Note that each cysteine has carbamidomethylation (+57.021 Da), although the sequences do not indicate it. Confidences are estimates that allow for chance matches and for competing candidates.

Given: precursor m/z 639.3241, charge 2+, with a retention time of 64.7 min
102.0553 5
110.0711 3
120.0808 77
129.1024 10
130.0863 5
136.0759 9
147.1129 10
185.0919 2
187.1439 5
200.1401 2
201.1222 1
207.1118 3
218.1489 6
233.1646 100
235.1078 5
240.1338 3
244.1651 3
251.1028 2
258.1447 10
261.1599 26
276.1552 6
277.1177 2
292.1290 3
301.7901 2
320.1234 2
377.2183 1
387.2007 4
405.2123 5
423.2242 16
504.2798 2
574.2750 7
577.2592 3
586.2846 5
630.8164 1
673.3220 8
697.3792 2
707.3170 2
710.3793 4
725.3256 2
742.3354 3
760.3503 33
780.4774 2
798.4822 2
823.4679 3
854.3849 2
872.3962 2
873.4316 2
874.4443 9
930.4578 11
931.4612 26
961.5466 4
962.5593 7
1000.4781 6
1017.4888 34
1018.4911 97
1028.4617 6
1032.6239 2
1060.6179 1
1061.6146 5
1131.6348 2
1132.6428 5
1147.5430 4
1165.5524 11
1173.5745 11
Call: LFSGLSSYFEK
Conf.: 99%
Modifications: none; Calculated mass: 1276.6340 Da; Explained intensity: 62%; Precursor neutral mass: 1276.634 Da; Specificity: one end was not made by the enzyme; Order not shown by the fragments: L1-F2
Fragment assignments:
102.06  Imm-E
120.08  Imm-F
129.10  y1-H2O
130.09  y1-NH3
136.08  Imm-Y
147.11  y1
201.12  internal-LS
207.11  internal-FS-CO
233.16  a2
235.11  internal-FS
251.10  internal-SY
258.14  y2-H2O
261.16  b2
276.16  y2
277.12  internal-FE
292.13  internal-FSG
377.22  a4
387.20  b4-H2O
405.21  b4
423.22  y3
574.28  y10-NH3^2+
586.28  y4
630.82  parent-NH3^2+
673.32  y5
742.34  y6-H2O
760.35  y6
873.43  y7
930.46  y8
1017.49  y9

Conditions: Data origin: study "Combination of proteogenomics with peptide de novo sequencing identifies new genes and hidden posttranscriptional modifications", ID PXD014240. The analysed material came from Sordaria macrospora. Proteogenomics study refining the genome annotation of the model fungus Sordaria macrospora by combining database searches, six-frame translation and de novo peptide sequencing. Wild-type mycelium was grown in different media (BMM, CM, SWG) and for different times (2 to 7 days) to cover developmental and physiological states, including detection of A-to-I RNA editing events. The sample: strain: R19027 (wild type); genotype: wild type; genome: PRJNA391581; material: mycelium; time: 7 days; medium: BMM liquid medium; method: trypsin digestion, pH 8. enzyme=trypsin.